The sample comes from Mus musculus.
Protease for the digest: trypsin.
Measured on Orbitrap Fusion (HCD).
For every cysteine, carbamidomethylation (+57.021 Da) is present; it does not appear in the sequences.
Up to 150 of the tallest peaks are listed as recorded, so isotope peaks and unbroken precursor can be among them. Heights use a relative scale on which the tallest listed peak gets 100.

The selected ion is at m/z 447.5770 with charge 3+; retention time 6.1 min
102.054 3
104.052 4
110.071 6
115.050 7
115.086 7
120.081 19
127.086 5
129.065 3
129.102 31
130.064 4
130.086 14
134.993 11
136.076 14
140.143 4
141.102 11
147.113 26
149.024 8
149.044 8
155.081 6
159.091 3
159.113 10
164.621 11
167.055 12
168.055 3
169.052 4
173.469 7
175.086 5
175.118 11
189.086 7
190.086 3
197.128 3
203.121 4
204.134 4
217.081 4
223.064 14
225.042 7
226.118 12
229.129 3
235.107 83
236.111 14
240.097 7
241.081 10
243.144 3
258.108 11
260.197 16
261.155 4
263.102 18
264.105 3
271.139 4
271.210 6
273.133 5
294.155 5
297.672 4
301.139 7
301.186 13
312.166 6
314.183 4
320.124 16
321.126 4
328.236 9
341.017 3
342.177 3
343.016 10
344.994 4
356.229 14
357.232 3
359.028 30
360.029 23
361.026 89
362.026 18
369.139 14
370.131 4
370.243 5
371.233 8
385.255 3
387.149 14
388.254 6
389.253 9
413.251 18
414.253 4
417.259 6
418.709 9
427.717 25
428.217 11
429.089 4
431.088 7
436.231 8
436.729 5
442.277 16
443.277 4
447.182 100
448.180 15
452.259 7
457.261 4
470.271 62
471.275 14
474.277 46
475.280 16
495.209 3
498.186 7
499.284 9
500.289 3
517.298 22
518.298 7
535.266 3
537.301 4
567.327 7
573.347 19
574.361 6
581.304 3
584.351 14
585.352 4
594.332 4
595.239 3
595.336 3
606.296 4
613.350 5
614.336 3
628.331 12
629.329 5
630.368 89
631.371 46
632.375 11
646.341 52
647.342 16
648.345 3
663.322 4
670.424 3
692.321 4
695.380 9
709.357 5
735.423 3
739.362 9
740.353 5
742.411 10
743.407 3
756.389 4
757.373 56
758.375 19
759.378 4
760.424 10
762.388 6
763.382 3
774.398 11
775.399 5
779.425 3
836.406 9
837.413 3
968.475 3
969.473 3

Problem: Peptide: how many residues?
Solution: 11 residues.

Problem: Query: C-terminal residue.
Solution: Lysine, symbol K.

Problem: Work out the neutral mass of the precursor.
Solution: Mass (neutral) 1339.709 Da, computed as (m/z − 1.00728) × 3.

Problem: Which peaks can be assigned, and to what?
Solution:
| m/z | ion |
|---|---|
| 147.113 | y1 |
| 260.197 | y2 |
| 388.254 | y3 |
| 517.298 | y4 |
| 646.341 | y5 |
| 774.398 | y6 |
| 436.231 | y7++ |
| 356.229 | b2 |
| 413.251 | b3 |
| 470.271 | b4 |
| 567.327 | b5 |
| 695.380 | b6 |
| 129.102 | y1-H2O |
| 130.086 | y1-NH3 |
| 370.243 | y3-H2O |
| 499.284 | y4-H2O |
| 628.331 | y5-H2O |
| 756.389 | y6-H2O |
| 757.373 | y6-NH3 |
| 427.717 | y7-NH3++ |
| 968.475 | y9-NH3 |
| 452.259 | b4-H2O |
| 328.236 | a2 |
| 385.255 | a3 |
| 442.277 | a4 |
| 369.139 | internal QEE-H2O |
| 387.149 | internal QEE |
| 102.054 | immonium E |
| 357.232 | b2 13C |
| 414.253 | b3 13C |
| 428.217 | y7-NH3++ 13C |
| 436.729 | y7++ 13C |
| 443.277 | a4 13C |
| 471.275 | b4 13C |
| 500.289 | y4-H2O 13C |
| 518.298 | y4 13C |
| 629.329 | y5-H2O 13C |
| 647.342 | y5 13C |
| 648.345 | y5 13C2 |
| 758.375 | y6-NH3 13C |
| 759.378 | y6-NH3 13C2 |
| 775.399 | y6 13C |
| 969.473 | y9-NH3 13C |

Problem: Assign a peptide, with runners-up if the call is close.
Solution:
#1 K(+114.04)LGGPQEEQIK [very strong]

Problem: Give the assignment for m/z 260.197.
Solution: m/z 260.197, ion y2, the last 2 residues (IK), charge 1+.

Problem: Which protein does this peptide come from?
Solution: Transaldolase (Taldo1, Q93092), residues 71 to 81.